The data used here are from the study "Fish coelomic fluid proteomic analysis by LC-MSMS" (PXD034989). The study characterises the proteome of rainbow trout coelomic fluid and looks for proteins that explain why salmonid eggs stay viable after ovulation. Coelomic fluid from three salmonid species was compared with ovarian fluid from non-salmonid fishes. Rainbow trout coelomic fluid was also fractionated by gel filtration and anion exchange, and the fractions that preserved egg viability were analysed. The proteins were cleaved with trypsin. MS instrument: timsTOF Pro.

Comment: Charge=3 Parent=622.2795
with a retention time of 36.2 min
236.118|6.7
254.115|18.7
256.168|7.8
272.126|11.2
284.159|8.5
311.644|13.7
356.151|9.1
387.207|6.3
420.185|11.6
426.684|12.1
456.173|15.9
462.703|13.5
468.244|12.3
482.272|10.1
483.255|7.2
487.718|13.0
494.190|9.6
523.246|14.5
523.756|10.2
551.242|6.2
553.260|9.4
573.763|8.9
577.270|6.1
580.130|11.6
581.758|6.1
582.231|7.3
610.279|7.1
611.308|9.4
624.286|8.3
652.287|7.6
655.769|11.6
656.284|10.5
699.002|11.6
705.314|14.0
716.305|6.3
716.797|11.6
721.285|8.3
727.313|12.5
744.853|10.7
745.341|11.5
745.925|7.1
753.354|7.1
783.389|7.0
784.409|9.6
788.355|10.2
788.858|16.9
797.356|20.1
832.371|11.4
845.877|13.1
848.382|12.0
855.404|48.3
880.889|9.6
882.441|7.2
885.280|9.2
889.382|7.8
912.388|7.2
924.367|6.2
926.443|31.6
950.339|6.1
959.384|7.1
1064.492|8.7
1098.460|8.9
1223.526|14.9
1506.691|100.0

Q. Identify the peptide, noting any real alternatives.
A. SPSSPVSC[Carbamidomethyl]HATGFYPDR
Confidence: 0.99

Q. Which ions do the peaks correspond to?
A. 855.404 (y7); 926.443 (y8); 1223.526 (y10); 705.314 (y12²⁺); 1506.691 (y13); 797.356 (y14²⁺); 272.126 (b3); 788.355 (b15²⁺); 845.877 (b16²⁺); 523.246 (y9-H2O²⁺); 745.341 (y13-NH3²⁺); 788.858 (y14-NH3²⁺); 832.371 (y15-NH3²⁺); 880.889 (y16-NH3²⁺); 254.115 (b3-H2O); 652.287 (int PVSC[Carbamidomethyl]HA)

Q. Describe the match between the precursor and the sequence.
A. Calc. m/z 622.2809, error -2.3 ppm.

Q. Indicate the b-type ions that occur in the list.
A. b3, b15 and b16.

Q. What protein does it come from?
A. Major histocompatibility complex class I-related gene protein-like (LOC116046343, A0A8C9X715, Sander lucioperca), residues 210 to 226; number of other genes with the same peptide: 51.